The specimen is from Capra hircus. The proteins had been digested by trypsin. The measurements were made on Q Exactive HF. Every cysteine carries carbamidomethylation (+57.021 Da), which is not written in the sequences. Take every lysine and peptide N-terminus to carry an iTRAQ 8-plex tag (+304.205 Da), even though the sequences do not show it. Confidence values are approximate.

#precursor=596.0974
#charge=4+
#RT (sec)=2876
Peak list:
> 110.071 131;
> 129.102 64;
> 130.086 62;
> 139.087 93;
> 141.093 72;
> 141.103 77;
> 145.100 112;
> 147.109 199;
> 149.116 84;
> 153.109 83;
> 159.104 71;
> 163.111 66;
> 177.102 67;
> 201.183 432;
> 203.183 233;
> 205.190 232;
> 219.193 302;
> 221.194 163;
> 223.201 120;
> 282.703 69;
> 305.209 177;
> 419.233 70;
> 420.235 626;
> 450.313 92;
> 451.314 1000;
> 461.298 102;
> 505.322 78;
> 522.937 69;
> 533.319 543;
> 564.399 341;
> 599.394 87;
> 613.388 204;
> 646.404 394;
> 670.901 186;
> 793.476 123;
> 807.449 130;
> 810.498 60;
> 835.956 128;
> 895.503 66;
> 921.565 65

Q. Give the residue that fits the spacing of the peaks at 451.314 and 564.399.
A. Measured gap 113.085 versus residue mass 113.084: a match to leucine or isoleucine (L/I).

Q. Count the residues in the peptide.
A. Number of residues: 13.

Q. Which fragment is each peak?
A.
m/z 451.31: y1 +K
m/z 564.40: y2 +L
m/z 282.70: y2 2+
m/z 420.24: b1 +D
m/z 533.32: b2 +L
m/z 646.40: b3 +L
m/z 793.48: b4 +F
m/z 613.39: b5 2+ +K
m/z 670.90: b6 2+ +D
m/z 807.45: b9 2+ +SAD
m/z 835.96: b10 2+ +G
m/z 505.32: a2
m/z 305.21: intact tag

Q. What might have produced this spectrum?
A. DLLFKDSADGFLK
Assignment confidence: confident, 99%

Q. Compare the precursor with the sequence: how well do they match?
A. Expected m/z 596.1015; deviation -6.9 ppm.

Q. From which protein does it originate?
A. Serotransferrin (TF, Q29443, Bos taurus), residues 315 to 327; the same sequence is also encoded elsewhere (other genes: 3).

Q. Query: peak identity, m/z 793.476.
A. Peak m/z 793.476 -> b4: the first 4 residues (DLLF), charge 1+.